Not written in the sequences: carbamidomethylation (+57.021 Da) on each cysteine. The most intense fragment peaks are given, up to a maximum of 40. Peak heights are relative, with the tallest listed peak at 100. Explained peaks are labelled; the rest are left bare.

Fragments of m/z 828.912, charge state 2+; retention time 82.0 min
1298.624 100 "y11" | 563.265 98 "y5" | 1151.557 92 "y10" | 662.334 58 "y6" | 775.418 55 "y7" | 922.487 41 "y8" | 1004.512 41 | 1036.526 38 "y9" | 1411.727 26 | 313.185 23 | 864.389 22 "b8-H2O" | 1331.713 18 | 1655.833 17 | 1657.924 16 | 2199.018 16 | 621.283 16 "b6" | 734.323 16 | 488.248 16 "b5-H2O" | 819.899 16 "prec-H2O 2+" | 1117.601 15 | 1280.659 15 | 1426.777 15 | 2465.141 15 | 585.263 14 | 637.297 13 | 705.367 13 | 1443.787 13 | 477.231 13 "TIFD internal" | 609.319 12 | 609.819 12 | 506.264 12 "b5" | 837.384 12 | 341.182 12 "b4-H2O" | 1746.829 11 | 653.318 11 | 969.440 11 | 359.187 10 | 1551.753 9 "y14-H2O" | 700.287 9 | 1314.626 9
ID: SGTIFDNFLVSDDVK
Confidence in the match: almost certain, 99%
Close rivals: none
Intensity explained: 61%; Precursor neutral mass: 1655.809 Da; Order taken from the database: S1-I4, S11-K15

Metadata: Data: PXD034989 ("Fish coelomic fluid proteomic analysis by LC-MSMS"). Digestion enzyme: trypsin. The experiment used timsTOF Pro as its mass spectrometer.